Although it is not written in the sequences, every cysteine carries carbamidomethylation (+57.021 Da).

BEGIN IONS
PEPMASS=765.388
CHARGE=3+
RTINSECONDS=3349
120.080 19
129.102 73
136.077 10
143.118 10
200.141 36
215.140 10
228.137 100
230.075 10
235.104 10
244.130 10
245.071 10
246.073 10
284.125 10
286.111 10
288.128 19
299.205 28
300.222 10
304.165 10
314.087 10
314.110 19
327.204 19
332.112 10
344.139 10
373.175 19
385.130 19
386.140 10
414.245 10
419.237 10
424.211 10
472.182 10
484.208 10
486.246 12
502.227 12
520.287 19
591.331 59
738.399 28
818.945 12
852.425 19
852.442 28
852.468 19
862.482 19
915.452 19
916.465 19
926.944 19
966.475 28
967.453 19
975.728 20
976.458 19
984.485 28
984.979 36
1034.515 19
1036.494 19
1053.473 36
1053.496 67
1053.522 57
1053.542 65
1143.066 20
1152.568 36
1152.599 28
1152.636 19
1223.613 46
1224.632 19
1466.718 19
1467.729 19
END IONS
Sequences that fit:
#1 GGLVDESAVDKAVSNNFATLMR (prob. 0.99)
Chemical formula: C97H160N28O34S; Calculated monoisotopic mass: 2293.1372 Da; Share of listed intensity explained: 52%; Backbone bonds with an ion: 14 of 21; Neutral mass: 2293.142 Da; Residues whose order the peaks leave open: G1-L3, E6-S7, A8-V9, D10-K11, L20-R22
Fragment matches: 120.080: imm F | 200.141: a3 | 215.140: int(TL) | 228.137: b3 | 244.130: int(DK) | 299.205: a4 | 327.204: b4 | 332.112: int(DES) | 373.175: int(SAVD) | 419.237: y3 | 424.211: b5-H2O | 520.287: y4 | 591.331: y5 | 738.399: y6 | 818.945: y15^2 | 852.425: b17^2 | 852.442: y7 | 926.944: y17^2 | 966.475: y8 | 984.485: y18^2 | 984.979: y18^2 iso1 | 1036.494: y9-NH3 | 1053.522: y9 | 1152.568: y10 | 1223.613: y11 | 1224.632: b13-NH3 | 1466.718: y13 | 1467.729: y13 iso1

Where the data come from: Origin (species): Vitis vinifera. Apoplastic fluid from vacuum-infiltrated leaves; proteins precipitated with ammonium acetate in methanol, separated by 1D gel into two fractions, in-gel trypsin digestion; nanoLC425 Eksigent coupled to a TripleTOF 6600, search against NCBI Vitis vinifera. The sample: material: leaf apoplastic fluid; extract: apoplastic proteins, methanol/ammonium acetate precipitated, in-gel trypsin digest. The digest was prepared with trypsin. What were the spectra measured on? TripleTOF 6600.